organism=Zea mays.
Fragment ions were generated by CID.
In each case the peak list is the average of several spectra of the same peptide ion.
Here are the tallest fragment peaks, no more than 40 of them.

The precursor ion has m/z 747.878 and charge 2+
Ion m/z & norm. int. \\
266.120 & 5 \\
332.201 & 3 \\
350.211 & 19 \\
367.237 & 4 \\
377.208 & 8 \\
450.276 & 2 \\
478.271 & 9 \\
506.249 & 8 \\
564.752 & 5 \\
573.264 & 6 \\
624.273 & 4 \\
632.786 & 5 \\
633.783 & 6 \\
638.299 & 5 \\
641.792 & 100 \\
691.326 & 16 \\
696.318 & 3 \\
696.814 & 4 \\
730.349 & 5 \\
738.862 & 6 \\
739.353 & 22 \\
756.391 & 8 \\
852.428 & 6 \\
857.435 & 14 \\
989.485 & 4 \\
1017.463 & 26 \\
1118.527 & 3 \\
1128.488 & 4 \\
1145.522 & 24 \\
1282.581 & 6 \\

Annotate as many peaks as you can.
  377.208 y3
  506.249 y4
  756.391 y6
  857.435 y7
  1017.463 y8
  1145.522 y9
  573.264 y9^2
  1282.581 y10
  641.792 y10^2
  691.326 y11^2
  350.211 b3
  478.271 b4
  638.299 b5
  852.428 b7
  989.485 b8
  1118.527 b9
  1128.488 y9-17
  564.752 y9-17^2
  632.786 y10-18^2
  332.201 b3-18
  450.276 a4
  738.862 prec-18^2
  266.120 HQ internal

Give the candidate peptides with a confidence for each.
LVHQC[+57.0215]TLHETTR (very high)

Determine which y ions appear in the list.
y3, y4, y6, y7, y8, y9, y10 and y11.

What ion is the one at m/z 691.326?
m/z 691.326 is due to y11^2, that is, the last 11 residues (VHQCTLHETTR), charge 2+.